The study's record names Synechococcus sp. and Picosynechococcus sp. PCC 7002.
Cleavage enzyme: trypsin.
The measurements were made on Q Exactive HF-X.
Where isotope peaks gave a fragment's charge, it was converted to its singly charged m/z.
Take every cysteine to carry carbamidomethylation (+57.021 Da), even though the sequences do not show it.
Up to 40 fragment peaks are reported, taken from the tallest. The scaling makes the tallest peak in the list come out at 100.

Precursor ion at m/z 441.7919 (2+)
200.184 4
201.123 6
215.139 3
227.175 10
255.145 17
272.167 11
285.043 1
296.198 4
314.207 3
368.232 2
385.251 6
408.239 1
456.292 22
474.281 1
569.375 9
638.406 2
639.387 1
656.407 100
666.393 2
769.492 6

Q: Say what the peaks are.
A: y3 +LPR at 385.251; y4 +A at 456.292; y5 +L at 569.375; y6 +S at 656.407; y7 +I at 769.492; b2 +LI at 227.175; b3 +S at 314.207; y2-NH3 at 255.145; y3-NH3 at 368.232; y6-NH3 at 639.387; b3-H2O at 296.198; internal IS at 201.123

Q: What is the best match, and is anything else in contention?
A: LISLALPR - confident

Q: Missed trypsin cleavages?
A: Count: 0.

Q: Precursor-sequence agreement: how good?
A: Calculated m/z: 441.7922; error: -0.7 ppm.

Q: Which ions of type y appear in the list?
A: y3, y4, y5, y6 and y7.